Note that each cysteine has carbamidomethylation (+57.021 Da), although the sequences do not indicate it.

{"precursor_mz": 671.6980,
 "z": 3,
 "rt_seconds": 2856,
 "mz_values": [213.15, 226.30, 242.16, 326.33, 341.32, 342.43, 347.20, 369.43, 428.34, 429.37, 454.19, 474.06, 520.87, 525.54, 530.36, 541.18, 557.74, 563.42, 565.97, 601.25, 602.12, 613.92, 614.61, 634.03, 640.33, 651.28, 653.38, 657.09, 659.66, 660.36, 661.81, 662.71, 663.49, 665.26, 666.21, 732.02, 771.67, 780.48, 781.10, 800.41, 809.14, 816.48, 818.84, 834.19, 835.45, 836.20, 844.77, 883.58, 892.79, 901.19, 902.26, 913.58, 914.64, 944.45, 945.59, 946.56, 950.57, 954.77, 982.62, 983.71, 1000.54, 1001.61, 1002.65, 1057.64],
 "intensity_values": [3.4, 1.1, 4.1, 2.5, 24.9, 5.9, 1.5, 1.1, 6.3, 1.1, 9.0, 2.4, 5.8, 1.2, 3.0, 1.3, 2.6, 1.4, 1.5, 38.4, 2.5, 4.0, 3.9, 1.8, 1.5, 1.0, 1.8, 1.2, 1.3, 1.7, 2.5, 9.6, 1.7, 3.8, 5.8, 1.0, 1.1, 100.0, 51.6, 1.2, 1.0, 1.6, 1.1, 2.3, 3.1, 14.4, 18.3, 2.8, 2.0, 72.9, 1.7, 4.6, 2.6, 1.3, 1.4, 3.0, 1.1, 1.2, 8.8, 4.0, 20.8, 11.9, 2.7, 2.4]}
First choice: LVLQPQGFAIPHYSDISK
Estimated probability: 99%
Chemical formula: C94H145N23O26
Bond coverage: 7 of 17
Precursor neutral mass: 2012.072 Da
Order not fixed by the main ion series: L1-V2, P5-F8, P11-D15, I16-K18
Matched peaks: b2 (213.15), b3 (326.33), b4 (454.19), y9²⁺ (530.36), y16³⁺ (601.25), y14²⁺ (780.48), b15²⁺ (834.19), y15-H2O²⁺ (835.45), y15²⁺ (844.77), b8 (883.58), y16²⁺ (901.19), y8 (946.56)

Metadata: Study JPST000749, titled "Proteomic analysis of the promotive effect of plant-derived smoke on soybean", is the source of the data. Protein extraction and digestion followed by LC-MS/MS on an LTQ Orbitrap. Sample details: organism: Glycine max (soybean). Proteolysis: trypsin. The instrument used was LTQ Orbitrap. Low-resolution MS/MS; allow 0.5 m/z on fragment masses.